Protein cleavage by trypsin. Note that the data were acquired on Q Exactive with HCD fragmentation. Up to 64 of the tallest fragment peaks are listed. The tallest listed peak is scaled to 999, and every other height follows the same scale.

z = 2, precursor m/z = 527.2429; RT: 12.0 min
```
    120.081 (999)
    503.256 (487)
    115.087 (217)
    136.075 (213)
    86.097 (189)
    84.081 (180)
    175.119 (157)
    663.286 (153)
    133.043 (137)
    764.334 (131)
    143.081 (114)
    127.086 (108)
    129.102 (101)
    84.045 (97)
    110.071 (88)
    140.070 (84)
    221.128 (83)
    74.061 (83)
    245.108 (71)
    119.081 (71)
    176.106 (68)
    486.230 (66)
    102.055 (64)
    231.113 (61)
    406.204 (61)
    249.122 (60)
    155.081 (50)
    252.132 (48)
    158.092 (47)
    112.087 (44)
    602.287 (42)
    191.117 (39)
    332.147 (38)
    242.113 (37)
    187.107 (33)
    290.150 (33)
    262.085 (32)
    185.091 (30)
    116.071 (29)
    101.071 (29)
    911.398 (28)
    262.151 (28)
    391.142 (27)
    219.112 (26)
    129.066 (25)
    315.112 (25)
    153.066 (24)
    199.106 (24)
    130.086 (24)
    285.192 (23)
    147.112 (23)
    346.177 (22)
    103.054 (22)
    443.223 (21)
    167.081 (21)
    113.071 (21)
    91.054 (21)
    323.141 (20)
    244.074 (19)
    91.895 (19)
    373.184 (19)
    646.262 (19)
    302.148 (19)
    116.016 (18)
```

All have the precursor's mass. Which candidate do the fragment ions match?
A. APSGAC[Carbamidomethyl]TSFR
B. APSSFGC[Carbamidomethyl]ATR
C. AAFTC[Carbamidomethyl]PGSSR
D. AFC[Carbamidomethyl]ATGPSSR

C: AAFTC[Carbamidomethyl]PGSSR. Matched ions (b and y): 1 for A, 1 for B, 11 for C and 5 for D.

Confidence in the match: secure
Interpreted peaks: 175.119 y(1); 262.151 y(2); 406.204 y(4); 503.256 y(5); 252.132 y(5)++; 663.286 y(6); 332.147 y(6)++; 764.334 y(7); 911.398 y(8); 143.081 b(2); 290.150 b(3); 158.092 y(1)-NH3; 486.230 y(5)-NH3; 646.262 y(6)-NH3; 323.141 y(6)-H2O++; 373.184 b(4)-H2O; 115.087 a(2); 127.086 int(PG-CO); 155.081 int(PG); 191.117 int(AF-CO); 219.112 int(AF); 221.128 int(FT-CO); 231.113 int(FT-H2O); 242.113 int(PGS); 244.074 int(TC[Carbamidomethyl]-H2O); 249.122 int(FT); 262.085 int(TC[Carbamidomethyl]); 315.112 int(C[Carbamidomethyl]PG); 74.061 imm(T); 112.087 imm(R-NH3); 120.081 imm(F); 133.043 imm(C(cam))